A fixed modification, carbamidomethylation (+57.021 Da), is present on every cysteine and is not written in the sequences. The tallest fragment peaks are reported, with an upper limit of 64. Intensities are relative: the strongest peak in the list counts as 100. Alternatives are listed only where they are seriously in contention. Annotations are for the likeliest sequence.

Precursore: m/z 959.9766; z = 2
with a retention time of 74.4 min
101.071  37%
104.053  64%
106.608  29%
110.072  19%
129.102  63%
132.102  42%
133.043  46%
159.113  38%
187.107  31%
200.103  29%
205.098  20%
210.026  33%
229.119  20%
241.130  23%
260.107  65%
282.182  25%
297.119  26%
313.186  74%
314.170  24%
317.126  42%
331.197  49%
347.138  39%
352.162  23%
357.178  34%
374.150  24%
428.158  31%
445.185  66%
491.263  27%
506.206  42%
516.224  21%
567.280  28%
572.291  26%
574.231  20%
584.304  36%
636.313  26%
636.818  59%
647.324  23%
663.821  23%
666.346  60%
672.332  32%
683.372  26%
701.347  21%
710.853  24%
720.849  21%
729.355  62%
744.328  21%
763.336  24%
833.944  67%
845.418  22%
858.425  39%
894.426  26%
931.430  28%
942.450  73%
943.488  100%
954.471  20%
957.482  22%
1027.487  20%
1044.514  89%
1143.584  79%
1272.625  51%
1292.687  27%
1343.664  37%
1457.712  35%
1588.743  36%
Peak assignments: 132.10 y1, 331.20 y3, 647.32 y7, 187.11 b2, 347.14 b3, 763.34 b7, 931.43 b9, 1044.51 b10, 1143.58 b11, 572.29 b11^2, 1272.63 b12, 636.82 b12^2, 1343.66 b13, 672.33 b13^2, 1457.71 b15, 729.36 b15^2, 1588.74 b16, 894.43 b18^2, 313.19 y3-18, 314.17 y3-17, 1027.49 b10-17, 663.82 b13-17^2, 720.85 b15-17^2, 159.11 a2, 200.10 int. QA, 229.12 int. VE, 260.11 int. VC, 282.18 int. PAI, 317.13 int. GMQ, 357.18 int. VEAG, 374.15 int. GGMQ, 101.07 imm. Q, 104.05 imm. M, 133.04 imm. C(cam)
Rank 1: SVCSSNKPAIVEAGGMQAL
Estimated confidence: almost certain, 99%
Other possibilities: none found
Modifications: only the fixed ones | Chemical formula: C79H135N23O28S2 | Monoisotopic mass: 1917.9288 Da | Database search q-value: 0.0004 | Protein match: Catenin beta-1 (CTNNB1, P35222)

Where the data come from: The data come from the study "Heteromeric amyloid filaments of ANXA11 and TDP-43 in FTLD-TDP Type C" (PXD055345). Species sampled: Homo sapiens. Sarkosyl-insoluble filaments, HFIP disassembly, urea, reduction/alkylation, chymotrypsin digestion, STAGE-tip fractionation (5-60% MeCN), nanoLC C18, Q Exactive Plus, DDA top15. Sample conditions: material: prefrontal cortex, sarkosyl-insoluble filament extract; clinical group: FTLD-TDP type C; extract: sarkosyl-insoluble, chymotrypsin digest; fraction: 3. Protease for the digest: chymotrypsin. For these measurements the instrument was Q Exactive Plus and fragmentation was done by HCD.